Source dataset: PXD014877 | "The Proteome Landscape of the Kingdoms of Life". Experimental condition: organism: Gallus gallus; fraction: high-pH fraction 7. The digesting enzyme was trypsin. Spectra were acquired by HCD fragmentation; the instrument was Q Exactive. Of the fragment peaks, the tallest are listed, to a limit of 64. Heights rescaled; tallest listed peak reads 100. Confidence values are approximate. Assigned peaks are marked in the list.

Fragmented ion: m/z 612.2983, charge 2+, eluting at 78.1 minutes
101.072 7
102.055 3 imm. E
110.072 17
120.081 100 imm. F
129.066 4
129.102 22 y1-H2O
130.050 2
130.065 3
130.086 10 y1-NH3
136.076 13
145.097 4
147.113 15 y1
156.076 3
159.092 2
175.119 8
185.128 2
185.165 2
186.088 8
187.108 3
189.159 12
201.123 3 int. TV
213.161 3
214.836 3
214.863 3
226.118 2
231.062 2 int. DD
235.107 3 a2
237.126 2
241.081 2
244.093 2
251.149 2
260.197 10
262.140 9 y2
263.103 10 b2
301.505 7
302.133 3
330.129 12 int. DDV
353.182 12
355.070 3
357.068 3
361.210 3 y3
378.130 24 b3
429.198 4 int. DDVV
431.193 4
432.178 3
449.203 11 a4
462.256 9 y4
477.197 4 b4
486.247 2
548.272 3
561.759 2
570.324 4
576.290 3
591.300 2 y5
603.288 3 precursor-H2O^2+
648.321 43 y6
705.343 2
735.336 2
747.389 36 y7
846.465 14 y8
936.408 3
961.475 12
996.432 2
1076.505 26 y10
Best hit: FDDVVGETVDK 90%
Molecular formula: C53H82N12O21; Precursor error: +8.4 ppm; Share of listed intensity explained: 66%; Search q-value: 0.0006; Measured neutral mass: 1222.582 Da